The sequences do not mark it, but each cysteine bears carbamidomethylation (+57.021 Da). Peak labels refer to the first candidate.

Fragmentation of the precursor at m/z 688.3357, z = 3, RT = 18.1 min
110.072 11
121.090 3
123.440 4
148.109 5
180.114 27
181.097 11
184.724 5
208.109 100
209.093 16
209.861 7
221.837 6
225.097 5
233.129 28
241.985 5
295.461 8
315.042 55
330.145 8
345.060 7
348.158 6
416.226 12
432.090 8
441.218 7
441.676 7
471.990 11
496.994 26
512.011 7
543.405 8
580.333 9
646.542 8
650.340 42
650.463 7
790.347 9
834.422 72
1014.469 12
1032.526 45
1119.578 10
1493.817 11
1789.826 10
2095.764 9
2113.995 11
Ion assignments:
- y4, 416.226
- y6 +PH, 650.340
- y8 +PS, 834.422
- y10 +PT, 1032.526
- b2-H2O, 208.109
- b2-NH3, 209.093
- b7-NH3, 790.347
- int HS, 225.097
- int PYS-H2O, 330.145
- int PYS, 348.158
- Imm-H, 110.072
Peptide: QPPYSPHHSPTPSPHGSPR
Confidence: uncertain
Precursor neutral mass: 2061.985 Da

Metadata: Origin (species): Homo sapiens. Proteolytic enzyme: trypsin. Fragmentation | HCD.